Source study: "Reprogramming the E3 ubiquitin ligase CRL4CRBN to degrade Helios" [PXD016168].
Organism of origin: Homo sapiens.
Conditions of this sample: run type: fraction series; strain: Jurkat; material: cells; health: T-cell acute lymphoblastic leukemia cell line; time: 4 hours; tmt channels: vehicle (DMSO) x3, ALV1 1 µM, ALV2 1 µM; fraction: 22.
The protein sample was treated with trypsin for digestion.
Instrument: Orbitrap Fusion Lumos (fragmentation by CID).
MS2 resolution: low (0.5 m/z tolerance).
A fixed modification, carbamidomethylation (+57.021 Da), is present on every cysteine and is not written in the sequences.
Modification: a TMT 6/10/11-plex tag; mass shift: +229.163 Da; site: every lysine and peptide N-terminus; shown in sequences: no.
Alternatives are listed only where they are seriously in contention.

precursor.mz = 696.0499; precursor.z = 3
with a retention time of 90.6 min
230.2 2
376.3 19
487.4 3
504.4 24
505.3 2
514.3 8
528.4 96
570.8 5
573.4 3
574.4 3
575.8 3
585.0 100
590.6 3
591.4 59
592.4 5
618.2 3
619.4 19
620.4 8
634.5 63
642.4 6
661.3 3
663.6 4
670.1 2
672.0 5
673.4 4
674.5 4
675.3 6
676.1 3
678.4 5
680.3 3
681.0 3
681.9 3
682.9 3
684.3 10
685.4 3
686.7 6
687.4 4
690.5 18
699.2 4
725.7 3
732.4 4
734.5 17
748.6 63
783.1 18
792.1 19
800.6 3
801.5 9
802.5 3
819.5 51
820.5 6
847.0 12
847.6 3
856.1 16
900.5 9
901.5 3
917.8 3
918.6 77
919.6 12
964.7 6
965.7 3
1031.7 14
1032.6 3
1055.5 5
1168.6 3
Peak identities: 376.3 y1, 504.4 y2, 591.4 y3, 690.5 y4, 819.5 y5, 918.6 y6, 1031.7 y7, 734.5 y11++, 619.4 b3, 732.4 b4, 1055.5 b7, 528.4 b7++, 1168.6 b8, 748.6 b11++, 856.1 b13++, 573.4 y3-H2O, 900.5 b6-H2O, 847.0 b13-H2O++, 585.0 b8++ or y8++, 634.5 y9++ or b9++, 783.1 b12-H2O++ or y12-H2O++, 792.1 b12++ or y12++, 801.5 y5-H2O or b5-H2O, 505.3 y2 M+1, 592.4 y3 M+1, 620.4 b3 M+1, 820.5 y5 M+1, 919.6 y6 M+1, 1032.6 y7 M+1
Leading candidate: NCDISVHLVEVSQK
Assignment confidence: confident, 99%
Alternative assignments: nothing close
Modified residues: only the fixed ones
Mass error: -0.7 ppm
Intensity explained: 85%
Bonds covered: 9 of 13
Species: Homo sapiens
Precursor neutral mass: 2085.128 Da
Residues the ladder does not order: N1-D3, S5-H7